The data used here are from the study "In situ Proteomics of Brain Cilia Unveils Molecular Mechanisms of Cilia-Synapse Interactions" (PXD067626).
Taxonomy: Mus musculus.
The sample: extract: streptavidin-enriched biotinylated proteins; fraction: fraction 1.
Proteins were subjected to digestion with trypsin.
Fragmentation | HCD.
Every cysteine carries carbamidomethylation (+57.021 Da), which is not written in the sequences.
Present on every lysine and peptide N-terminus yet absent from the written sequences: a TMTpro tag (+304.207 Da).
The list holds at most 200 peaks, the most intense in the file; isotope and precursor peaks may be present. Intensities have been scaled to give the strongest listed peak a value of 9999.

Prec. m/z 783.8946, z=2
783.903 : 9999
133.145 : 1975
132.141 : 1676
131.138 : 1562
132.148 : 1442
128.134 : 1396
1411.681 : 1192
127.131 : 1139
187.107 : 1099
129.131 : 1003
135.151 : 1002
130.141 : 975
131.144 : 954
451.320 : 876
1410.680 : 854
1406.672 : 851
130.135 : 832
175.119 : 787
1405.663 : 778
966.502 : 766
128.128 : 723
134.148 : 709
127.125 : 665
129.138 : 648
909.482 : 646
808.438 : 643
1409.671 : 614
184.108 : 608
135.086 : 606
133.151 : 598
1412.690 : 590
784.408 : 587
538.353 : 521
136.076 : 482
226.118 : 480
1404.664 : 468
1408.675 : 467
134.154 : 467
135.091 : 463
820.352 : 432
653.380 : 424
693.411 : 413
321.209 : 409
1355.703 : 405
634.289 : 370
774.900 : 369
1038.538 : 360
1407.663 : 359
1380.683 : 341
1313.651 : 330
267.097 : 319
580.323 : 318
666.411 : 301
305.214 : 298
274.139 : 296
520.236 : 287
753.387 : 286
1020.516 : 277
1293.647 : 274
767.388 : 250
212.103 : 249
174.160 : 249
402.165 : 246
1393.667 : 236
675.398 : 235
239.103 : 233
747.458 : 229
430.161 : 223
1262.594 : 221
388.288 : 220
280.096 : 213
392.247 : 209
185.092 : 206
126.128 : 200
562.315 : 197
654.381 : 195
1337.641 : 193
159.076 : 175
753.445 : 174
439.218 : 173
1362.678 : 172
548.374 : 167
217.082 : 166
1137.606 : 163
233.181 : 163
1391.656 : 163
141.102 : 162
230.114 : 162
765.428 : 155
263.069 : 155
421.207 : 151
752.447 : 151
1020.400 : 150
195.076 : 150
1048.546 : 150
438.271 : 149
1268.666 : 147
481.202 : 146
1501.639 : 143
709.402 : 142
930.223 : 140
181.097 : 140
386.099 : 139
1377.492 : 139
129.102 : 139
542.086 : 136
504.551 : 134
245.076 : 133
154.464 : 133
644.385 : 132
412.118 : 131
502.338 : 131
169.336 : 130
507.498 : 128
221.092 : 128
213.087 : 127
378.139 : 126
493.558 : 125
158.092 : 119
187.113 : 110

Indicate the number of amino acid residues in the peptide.
The peptide is 13 residues long.

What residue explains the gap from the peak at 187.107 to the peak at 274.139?
The residue mass of serine (S) is 87.032, which matches the gap of 87.032.

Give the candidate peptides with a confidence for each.
STSIDTGPTESPA (99%)

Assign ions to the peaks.
m/z 126.13: reporter
m/z 127.13: reporter
m/z 127.13: reporter
m/z 128.13: reporter
m/z 128.13: reporter
m/z 129.13: reporter
m/z 129.14: reporter
m/z 130.14: reporter
m/z 130.14: reporter
m/z 131.14: reporter
m/z 131.14: reporter
m/z 132.14: reporter
m/z 132.15: reporter
m/z 133.15: reporter
m/z 133.15: reporter
m/z 134.15: reporter
m/z 134.15: reporter
m/z 135.15: reporter
m/z 187.11: y2
m/z 274.14: y3
m/z 305.21: whole tag
m/z 392.25: b1
m/z 562.32: b3-18
m/z 580.32: b3
m/z 675.40: b4-18
m/z 693.41: b4
m/z 774.90: precursor-18^2
m/z 808.44: b5
m/z 909.48: b6
m/z 966.50: b7
m/z 1293.65: b10
m/z 1362.68: b11-18
m/z 1380.68: b11

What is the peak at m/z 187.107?
The signal at m/z 187.107 corresponds to y2, namely the last 2 residues (PA), charge 1+.

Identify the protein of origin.
Intersectin-1 (Itsn1, Q9Z0R4), residues 969 to 981.

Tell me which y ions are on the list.
y2 and y3.

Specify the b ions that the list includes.
b1, b3, b4, b5, b6, b7, b10 and b11.